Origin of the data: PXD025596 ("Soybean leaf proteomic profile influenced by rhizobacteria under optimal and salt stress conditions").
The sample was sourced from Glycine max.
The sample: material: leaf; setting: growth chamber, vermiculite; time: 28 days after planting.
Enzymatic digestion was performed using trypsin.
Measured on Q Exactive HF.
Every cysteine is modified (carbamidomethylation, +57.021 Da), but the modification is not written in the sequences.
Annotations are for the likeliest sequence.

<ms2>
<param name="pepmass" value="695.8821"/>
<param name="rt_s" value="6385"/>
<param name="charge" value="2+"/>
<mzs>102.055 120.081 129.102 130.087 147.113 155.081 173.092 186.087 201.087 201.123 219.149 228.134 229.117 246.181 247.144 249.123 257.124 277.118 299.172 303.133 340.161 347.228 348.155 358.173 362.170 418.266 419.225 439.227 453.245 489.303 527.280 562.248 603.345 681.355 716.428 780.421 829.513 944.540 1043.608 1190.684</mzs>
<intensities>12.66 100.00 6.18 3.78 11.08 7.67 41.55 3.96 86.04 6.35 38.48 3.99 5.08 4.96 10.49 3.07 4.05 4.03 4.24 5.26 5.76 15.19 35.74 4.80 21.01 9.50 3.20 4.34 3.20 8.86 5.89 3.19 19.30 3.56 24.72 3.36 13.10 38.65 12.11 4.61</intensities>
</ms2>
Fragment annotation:
y1+ +K	147.113
y2+ +V	246.181
y3+ +T	347.228
y4+ +A	418.266
y5+ +A	489.303
y6+ +N	603.345
y7+ +I	716.428
y8+ +I	829.513
y9+ +D	944.540
y10+ +V	1043.608
y11+ +F	1190.684
b2+ +AE	201.087
b3+ +F	348.155
b5+ +VD	562.248
y1-H2O+	129.102
y1-NH3+	130.087
a2+	173.092
int NA	186.087
int TV	201.123
int FV-CO	219.149
int IN	228.134
int DI	229.117
int FV	247.144
int EF-CO	249.123
int NAA	257.124
int EF	277.118
int INA	299.172
int NAAT	358.173
int FVD	362.170
E immonium	102.055
F immonium	120.081
Sequence: AEFVDIINAATVK
Match probability: 0.99
Calculated monoisotopic mass: 1389.7504 Da
Precursor mass error: -0.5 ppm
Intensity explained: 93%
Bonds covered: 11 of 12
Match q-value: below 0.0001
Precursor neutral mass: 1389.750 Da